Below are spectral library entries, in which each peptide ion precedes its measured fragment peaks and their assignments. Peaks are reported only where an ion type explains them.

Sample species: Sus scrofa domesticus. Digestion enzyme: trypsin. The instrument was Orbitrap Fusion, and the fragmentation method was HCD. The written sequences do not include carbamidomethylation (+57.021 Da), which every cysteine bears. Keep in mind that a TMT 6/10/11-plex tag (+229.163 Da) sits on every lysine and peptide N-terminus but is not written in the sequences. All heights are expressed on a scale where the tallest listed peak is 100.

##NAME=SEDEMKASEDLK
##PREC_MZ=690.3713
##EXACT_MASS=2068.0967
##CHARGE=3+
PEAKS
230.170 [100%] whole tag;
317.202 [8%] b1;
376.275 [40%] y1;
446.244 [8%] b2;
489.359 [52%] y2;
561.271 [34%] b3;
589.810 [18%] b6^2;
604.385 [10%] y3;
684.369 [8%] parent-18^3;
733.367 [8%] b9^2;
754.920 [24%] y9^2;
790.878 [48%] b10^2;
820.458 [14%] y5;
891.497 [17%] y6
END
Reliability: very strong